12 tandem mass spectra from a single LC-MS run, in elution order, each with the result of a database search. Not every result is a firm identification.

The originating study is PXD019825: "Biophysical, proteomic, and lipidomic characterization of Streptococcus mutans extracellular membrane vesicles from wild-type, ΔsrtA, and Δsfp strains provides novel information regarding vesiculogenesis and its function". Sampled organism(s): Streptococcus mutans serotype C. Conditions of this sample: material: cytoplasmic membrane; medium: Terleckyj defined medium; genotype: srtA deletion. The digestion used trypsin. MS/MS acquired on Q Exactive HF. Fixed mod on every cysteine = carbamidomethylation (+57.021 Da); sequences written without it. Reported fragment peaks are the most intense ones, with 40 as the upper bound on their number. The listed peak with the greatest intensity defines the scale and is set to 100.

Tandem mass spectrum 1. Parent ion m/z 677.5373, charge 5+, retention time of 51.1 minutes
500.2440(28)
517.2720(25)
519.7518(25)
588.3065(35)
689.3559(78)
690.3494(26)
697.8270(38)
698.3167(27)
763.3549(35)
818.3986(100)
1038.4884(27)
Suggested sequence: KLSNNSHQEPMQMVSAANKEGAVLETAQNQK at M+1 - low, 55%
Precursor neutral mass: 3382.650 Da (M+1 peak)
Fragment ions:
818.3986,y7
689.3559,y6
697.8270,b12++
588.3065,y5
500.2440,y4-NH3
1038.4884,b9
517.2720,y4
519.7518,b9++

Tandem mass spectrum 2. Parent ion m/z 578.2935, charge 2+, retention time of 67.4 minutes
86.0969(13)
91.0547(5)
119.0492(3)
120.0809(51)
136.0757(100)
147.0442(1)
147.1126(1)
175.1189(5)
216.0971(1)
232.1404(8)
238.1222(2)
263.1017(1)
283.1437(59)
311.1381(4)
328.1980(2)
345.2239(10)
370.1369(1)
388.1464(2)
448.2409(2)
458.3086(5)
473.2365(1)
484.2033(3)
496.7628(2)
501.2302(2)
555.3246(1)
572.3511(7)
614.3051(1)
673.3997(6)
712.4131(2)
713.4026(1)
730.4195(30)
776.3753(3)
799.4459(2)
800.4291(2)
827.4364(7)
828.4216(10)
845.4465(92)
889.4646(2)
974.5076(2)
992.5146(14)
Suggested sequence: YFN[Deamidated]GTNILGR - high, 99%
Modifications: deamidation on N3
Precursor neutral mass: 1154.572 Da
Fragment ions:
136.0757,imm. Y
845.4465,y8
283.1437,a2
120.0809,imm. F
730.4195,y7
992.5146,y9
86.0969,imm. L/I
828.4216,y8-NH3
345.2239,y3
232.1404,y2
827.4364,y8-H2O
572.3511,y5
673.3997,y6
458.3086,y4
175.1189,y1
311.1381,b2
974.5076,y9-H2O
496.7628,y9++
712.4131,y7-H2O
328.1980,y3-NH3
388.1464,internal-N[Deamidated]GTN
263.1017,internal-FN[Deamidated]
216.0971,internal-TN
555.3246,y5-NH3

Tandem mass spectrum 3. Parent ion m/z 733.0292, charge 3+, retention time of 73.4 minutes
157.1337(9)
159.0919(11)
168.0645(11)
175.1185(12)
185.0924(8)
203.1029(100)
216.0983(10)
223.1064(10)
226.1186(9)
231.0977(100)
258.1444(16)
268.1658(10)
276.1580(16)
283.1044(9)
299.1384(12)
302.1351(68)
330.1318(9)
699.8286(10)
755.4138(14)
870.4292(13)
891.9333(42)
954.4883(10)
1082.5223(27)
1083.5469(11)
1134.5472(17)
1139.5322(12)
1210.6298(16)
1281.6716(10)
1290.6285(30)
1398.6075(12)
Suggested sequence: TEALTAEEAAKQYTN[Deamidated]SLVEK - medium, 70%; or TEALTAEEAAKQ[Deamidated]YTNSLVEK - very low, 15%
Precursor neutral mass: 2196.066 Da
Fragment ions for the first candidate:
231.0977,b2
203.1029,a2
302.1351,b3
891.9333,y16++
1082.5223,y9
258.1444,y2-H2O
276.1580,y2
1210.6298,y10
1281.6716,y11
954.4883,y8
330.1318,internal-AEE

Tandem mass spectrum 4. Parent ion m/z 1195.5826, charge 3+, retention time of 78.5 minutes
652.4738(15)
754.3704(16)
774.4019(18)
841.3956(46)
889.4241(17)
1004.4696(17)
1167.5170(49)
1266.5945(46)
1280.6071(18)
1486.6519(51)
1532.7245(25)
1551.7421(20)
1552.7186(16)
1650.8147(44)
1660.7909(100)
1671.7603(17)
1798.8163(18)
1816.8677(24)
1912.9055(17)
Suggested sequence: SLVNPNHGTSSSVTGLVFDGKGYVYYSTSGYQAK at M+1 - low, 60%
Precursor neutral mass: 3583.726 Da (M+1 peak)
Fragment ions:
1486.6519,y13
1167.5170,y10
1266.5945,y11
841.3956,y8
1650.8147,b17
1551.7421,b16
1280.6071,b13
1671.7603,y15
1912.9055,b19
1004.4696,y9
754.3704,y7

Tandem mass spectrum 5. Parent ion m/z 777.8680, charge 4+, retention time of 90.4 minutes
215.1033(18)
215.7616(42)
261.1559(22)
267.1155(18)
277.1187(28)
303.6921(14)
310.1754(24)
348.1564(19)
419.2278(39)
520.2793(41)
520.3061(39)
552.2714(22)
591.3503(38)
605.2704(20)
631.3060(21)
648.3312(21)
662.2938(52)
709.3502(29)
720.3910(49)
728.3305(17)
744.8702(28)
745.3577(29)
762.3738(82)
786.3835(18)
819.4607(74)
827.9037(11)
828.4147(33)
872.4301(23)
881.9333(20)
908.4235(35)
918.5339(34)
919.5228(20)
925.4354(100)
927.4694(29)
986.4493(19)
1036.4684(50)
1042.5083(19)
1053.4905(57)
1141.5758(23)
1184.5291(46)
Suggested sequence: AN[Deamidated]KGNKDVVDVFEATTAYMQYNQTGTNK - low, 45%; or ANKGN[Deamidated]KDVVDVFEATTAYMQYNQTGTNK - low, 40%
Precursor neutral mass: 3107.443 Da
Fragment ions for the first candidate:
925.4354,y8
762.3738,y7
1053.4905,y9
1036.4684,y9-NH3
1184.5291,y10
520.2793,y5
419.2278,y4
908.4235,y8-NH3
828.4147,b8
745.3577,y7-NH3
709.3502,b13++
744.8702,b14++
277.1187,internal-FE
1141.5758,b11
872.4301,b17-H2O++
261.1559,y2
648.3312,y6
631.3060,y6-NH3
348.1564,internal-FEA
1042.5083,b10
786.3835,b15-H2O++
215.1033,internal-DV

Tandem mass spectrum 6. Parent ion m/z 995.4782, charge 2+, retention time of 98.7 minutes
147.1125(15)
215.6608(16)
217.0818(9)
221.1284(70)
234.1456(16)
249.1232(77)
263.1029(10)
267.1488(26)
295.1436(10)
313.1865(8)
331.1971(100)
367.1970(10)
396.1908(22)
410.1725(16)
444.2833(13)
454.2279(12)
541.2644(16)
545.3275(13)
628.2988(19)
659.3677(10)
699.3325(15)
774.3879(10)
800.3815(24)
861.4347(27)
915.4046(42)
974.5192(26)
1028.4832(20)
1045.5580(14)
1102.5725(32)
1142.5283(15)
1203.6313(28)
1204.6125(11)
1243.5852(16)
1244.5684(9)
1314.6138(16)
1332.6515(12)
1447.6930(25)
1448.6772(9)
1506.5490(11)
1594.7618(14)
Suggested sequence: TFFFDETGALSN[Deamidated]NTLPSK - fairly high, 90%; or TFFFDETGALSNN[Deamidated]TLPSK - very low, 10%
Modifications: deamidation on N12
Precursor neutral mass: 1988.942 Da
Fragment ions for the first candidate:
331.1971,y3
249.1232,b2
221.1284,a2
1102.5725,y11
1203.6313,y12
861.4347,y8
267.1488,internal-FF-CO
974.5192,y9
1447.6930,y14
396.1908,b3
410.1725,internal-FFD
234.1456,y2
147.1125,y1
1045.5580,y10
1594.7618,y15
444.2833,y4
545.3275,y5
1332.6515,y13
295.1436,internal-FF
774.3879,y7
263.1029,internal-FD
659.3677,y6
313.1865,y3-H2O

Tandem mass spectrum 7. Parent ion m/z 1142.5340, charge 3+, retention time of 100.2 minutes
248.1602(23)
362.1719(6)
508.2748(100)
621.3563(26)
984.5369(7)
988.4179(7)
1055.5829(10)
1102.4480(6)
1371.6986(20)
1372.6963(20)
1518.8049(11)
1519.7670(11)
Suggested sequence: TDENHYLNDSSSGTASNIFSTQASYILPYTK at M+1 - medium, 75%; or TDENHYLNDSSSGTASNIFSTQ[Deamidated]ASYILPYTK - very low, 5%
Precursor neutral mass: 3424.580 Da (M+1 peak)
Fragment ions for the first candidate:
508.2748,y4
621.3563,y5
248.1602,y2
1372.6963,y12 isotope
1371.6986,y12
1518.8049,y13
1055.5829,y9
984.5369,y8
1102.4480,b9
362.1719,internal-PYT

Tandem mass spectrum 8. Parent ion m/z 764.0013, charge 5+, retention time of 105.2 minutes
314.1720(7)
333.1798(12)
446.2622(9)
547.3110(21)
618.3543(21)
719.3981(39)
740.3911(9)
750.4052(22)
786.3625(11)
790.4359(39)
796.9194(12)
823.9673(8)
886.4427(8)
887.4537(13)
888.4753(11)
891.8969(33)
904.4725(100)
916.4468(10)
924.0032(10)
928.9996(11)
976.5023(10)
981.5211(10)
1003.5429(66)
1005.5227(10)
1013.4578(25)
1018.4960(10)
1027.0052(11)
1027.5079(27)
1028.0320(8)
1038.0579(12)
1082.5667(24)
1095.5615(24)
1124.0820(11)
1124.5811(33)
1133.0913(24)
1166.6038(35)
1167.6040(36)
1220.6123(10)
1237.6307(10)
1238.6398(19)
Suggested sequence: VIAEGKPANNEEALALKTAAGDTLEAAYVNATATIGEK at M+1 - fairly high, 90%
Modifications: none
Precursor neutral mass: 3814.970 Da (M+1 peak)
Fragment ions:
904.4725,y9
1003.5429,y10
790.4359,y8
719.3981,y7
1167.6040,y11 isotope
1166.6038,y11
1124.5811,b23-NH3++
1082.5667,b22++
1133.0913,b23++
618.3543,y6
547.3110,y5
1238.6398,y12 isotope
887.4537,y9-NH3
333.1798,y3
1124.0820,b23-H2O++
1220.6123,y12-NH3
1237.6307,y12
446.2622,y4
314.1720,internal-IAE

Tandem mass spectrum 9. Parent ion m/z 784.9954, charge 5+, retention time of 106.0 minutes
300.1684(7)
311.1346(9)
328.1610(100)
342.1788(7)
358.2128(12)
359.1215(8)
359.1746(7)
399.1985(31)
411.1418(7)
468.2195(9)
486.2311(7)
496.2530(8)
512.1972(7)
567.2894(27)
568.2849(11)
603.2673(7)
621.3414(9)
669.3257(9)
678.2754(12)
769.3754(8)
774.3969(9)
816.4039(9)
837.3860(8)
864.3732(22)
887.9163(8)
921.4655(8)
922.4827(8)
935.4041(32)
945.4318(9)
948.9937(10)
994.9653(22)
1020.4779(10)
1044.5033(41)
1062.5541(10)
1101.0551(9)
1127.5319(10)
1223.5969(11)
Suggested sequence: LIQQYENMNLINPFIVVDTNHDNSGKNYLEQVR at M+2 - low, 50%
Precursor neutral mass: 3919.941 Da (M+2 peak)
Fragment ions:
1044.5033,y18++
994.9653,y17++
1020.4779,b8
1101.0551,y19++
945.4318,y16++
887.9163,y15++
921.4655,y7
837.3860,y14++
359.1746,internal-MNL

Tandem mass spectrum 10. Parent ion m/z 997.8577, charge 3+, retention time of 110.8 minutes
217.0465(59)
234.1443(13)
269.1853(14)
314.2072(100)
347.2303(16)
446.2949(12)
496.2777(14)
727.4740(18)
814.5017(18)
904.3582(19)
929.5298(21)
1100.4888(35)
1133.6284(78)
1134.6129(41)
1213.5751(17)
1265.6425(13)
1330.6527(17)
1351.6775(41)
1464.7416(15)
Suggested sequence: TVILPM[Oxidation]SEKGEEPVISMGFDSPLAVLSK at M+1 - fairly high, 90%
Modifications: oxidation on M6
Precursor neutral mass: 2990.551 Da (M+1 peak)
Fragment ions:
314.2072,b3
1133.6284,y11
1351.6775,y13
929.5298,y9
814.5017,y8
727.4740,y7
1330.6527,b12
347.2303,y3
234.1443,y2
446.2949,y4

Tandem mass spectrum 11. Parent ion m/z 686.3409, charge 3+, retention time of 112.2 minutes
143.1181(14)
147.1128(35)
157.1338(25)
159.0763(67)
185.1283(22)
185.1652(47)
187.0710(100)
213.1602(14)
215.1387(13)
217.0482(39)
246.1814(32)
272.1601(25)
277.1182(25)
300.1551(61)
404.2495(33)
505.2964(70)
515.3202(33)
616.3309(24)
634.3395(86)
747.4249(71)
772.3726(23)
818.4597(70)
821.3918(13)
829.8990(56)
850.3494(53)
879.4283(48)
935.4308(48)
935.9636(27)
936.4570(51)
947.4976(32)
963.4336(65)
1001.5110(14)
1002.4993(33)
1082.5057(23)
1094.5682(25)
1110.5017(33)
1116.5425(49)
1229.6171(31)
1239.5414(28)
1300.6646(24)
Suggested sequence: GELVDNEALFEALETGTVK, carrying a sodium ion in place of a proton (+21.982 Da) at an undetermined site - fairly high, 90%
Precursor neutral mass: 2056.001 Da
Fragment ions:
187.0710,b2
634.3395,y6
747.4249,y7
505.2964,y5
818.4597,y8
159.0763,a2
963.4336,b9
300.1551,b3
829.8990,y15++
850.3494,b8
936.4570,y17++ isotope
879.4283,y16++
185.1652,internal-LV-CO
147.1128,y1
1110.5017,b10
404.2495,y4
246.1814,y2
947.4976,y9
1239.5414,b11
935.9636,y17++
157.1338,internal-AL-CO
1094.5682,y10
272.1601,a3
277.1182,internal-FE
616.3309,y6-H2O
1082.5057,a10
772.3726,y14++
185.1283,internal-AL
213.1602,internal-LV
821.3918,y15-NH3++

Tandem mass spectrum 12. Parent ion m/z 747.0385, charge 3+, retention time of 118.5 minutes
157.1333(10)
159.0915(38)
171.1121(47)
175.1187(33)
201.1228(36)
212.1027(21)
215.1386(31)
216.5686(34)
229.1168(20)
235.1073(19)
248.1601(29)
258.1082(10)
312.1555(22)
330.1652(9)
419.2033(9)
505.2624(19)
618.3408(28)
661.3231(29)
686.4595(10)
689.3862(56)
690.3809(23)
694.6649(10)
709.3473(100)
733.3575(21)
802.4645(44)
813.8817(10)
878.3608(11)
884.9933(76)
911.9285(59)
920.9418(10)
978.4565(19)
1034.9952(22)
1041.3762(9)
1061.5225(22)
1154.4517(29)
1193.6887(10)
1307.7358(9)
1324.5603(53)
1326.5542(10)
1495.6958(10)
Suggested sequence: AVLDTLMEQDADILAIQETK + a sodium ion in place of a proton (+21.982 Da) (site open) - fairly high, 90%
Precursor neutral mass: 2238.094 Da
Fragment ions:
911.9285,y16-H2O++
689.3862,y6
1324.5603,b12
171.1121,b2
802.4645,y7
248.1601,y2
618.3408,y5
1034.9952,y18++
312.1555,internal-LDT-H2O
978.4565,y17++
505.2624,y4
813.8817,y14++
920.9418,y16++
1495.6958,y13
330.1652,internal-LDT